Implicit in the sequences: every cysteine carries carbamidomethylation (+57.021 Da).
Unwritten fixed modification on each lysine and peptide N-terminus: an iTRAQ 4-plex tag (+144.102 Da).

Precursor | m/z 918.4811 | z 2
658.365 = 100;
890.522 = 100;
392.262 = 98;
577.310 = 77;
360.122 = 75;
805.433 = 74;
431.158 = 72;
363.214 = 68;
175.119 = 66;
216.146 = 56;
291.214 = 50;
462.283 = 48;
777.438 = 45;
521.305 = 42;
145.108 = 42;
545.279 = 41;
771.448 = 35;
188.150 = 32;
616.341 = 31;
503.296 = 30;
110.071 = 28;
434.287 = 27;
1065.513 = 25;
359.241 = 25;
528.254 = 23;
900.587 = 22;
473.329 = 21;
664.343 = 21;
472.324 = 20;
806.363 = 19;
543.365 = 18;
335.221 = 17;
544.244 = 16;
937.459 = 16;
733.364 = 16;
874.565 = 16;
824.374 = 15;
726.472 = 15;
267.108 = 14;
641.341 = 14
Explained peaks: 291.21 y1 +K | 392.26 y2 +T | 521.31 y3 +E | 658.37 y4 +H | 771.45 y5 +L | 216.15 b1 +A | 363.21 b2 +F | 462.28 b3 +V | 577.31 b4 +D | 664.34 b5 +S | 824.37 b6 +C | 937.46 b7 +L | 1065.51 b8 +Q | 503.30 y3-18 | 641.34 y4-17 | 806.36 b6-18 | 188.15 a1 | 335.22 a2 | 434.29 a3 | 267.11 int. HE | 110.07 immonium H | 145.11 cleaved tag
Top hit: AFVDSCLQLHETK - very strong, 99%
Elemental formula: C75[13C]6H130N20[15N]2O24S
Precursor mass error: -0.8 ppm
Bonds covered: 12 of 12
Protein match: Long-chain specific acyl-CoA dehydrogenase, mitochondrial (Acadl, P51174)
Observed mass: 1834.948 Da
Stretches of unproven order: none

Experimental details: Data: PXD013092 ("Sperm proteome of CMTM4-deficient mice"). The sample material stems from Mus musculus. Sample conditions: material: sperm; itraq mix: Cmtm4 knockout and wild type. Cleaved with trypsin. The experiment used Q Exactive as its mass spectrometer.